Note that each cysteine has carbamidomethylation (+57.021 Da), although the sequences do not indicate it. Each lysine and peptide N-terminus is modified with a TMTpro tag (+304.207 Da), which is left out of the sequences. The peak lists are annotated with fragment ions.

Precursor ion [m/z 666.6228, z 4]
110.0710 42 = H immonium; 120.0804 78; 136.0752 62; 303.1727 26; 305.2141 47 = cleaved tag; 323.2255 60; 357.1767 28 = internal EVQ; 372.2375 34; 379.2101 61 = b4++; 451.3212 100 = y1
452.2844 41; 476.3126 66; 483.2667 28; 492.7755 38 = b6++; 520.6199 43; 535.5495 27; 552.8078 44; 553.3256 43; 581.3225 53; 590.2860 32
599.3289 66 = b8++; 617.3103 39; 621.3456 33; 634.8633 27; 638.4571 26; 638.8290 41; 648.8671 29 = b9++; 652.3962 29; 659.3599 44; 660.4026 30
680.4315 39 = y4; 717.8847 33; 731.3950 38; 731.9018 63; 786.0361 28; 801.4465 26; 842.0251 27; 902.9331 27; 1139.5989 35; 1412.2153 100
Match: HSVEVQVNVMSENILTGAK
Match probability: 90%
Molecular formula: C103[13C]14H197N27[15N]4O36S
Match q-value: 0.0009
From protein: Cytosolic acyl coenzyme A thioester hydrolase (ACOT7, O00154)
Position in protein: 134-152
Observed mass: 2662.462 Da
Residues whose order the peaks leave open: H1-E4, V5-Q6, V7-N8, M10-L15, T16-A18

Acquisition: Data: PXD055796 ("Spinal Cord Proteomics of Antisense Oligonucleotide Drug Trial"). The sample under study is from Homo sapiens. Experimental condition: run type: fraction series; material: spinal cord tissue; extract: high-pH reversed-phase peptide fraction; fraction: 05. The digesting enzyme was trypsin. The instrument was Orbitrap Astral, and the fragmentation method was HCD.